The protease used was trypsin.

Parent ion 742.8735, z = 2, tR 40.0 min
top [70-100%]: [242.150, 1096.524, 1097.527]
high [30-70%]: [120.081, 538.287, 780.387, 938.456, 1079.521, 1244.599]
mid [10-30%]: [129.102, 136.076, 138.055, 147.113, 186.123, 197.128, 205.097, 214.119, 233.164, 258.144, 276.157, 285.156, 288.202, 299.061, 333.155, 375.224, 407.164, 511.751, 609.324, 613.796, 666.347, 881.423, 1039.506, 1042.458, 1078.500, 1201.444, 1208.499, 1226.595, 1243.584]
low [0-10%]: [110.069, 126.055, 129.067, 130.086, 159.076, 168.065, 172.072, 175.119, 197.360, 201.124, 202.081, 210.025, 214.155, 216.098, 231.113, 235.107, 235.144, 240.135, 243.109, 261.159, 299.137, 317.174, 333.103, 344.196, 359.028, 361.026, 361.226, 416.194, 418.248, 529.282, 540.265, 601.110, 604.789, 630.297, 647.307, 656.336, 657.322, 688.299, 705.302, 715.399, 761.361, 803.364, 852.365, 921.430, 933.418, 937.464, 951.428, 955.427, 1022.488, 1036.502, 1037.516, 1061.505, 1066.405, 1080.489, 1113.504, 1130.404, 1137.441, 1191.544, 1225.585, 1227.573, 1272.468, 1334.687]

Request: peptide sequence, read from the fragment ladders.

The neutral mass of the precursor (m/z 742.8735, 2+) is 1483.732 Da.

y series (read from the C-terminus; start 19.018, water plus a proton):
y1 147.113: +128.095 = K
y2 276.157: +129.044 = E
y3 375.224: +99.067 = V
y4 538.287: +163.063 = Y
y5 609.324: +71.037 = A
y6 666.347: +57.023 = G
y7 780.387: +114.040 = N
y9 938.456: +158.069 = a mass that would fit A + S, or G + T
y10 1039.506: +101.050 = T
y11 1096.524: +57.018 = G
y12 1243.584: +147.060 = F
Final y -> MH+: 241.16 = a mass that would fit L/I + Q

b series from the N-terminal end, starting value H+ (1.007):
b 129.067: +128.060 = a mass that would fit Q, or A + G
b 242.150: +113.083 = L/I

From these steps alone: [128.060 Da]LFGT[158.069 Da]NGAYVEK. Mass does not tell L from I, so L stands for either.

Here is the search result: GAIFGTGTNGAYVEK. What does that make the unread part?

128.060: GA, 128.059 by calculation
158.069: GT, 158.069 by calculation
The whole peptide comes to 1483.731 Da, against 1483.732 measured.

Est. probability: 99%
Identified fragments: {"imm F": 120.081, "b2": 129.067, "y1-H2O": 129.102, "y1-NH3": 130.086, "imm Y": 136.076, "y1": 147.113, "int GT": 159.076, "int NG": 172.072, "int FG": 205.097, "a3": 214.155, "int TN": 216.098, "int IF-CO": 233.164, "int AY": 235.107, "b3": 242.150, "int NGA": 243.109, "y2-H2O": 258.144, "int IF": 261.159, "y2": 276.157, "y3": 375.224, "b6-H2O": 529.282, "y4": 538.287, "y5": 609.324, "y6": 666.347, "y7": 780.387, "y9-NH3": 921.430, "y9": 938.456, "y10-NH3": 1022.488, "y10": 1039.506, "y11": 1096.524, "y11 iso1": 1097.527, "y12-H2O": 1225.585, "y12": 1243.584}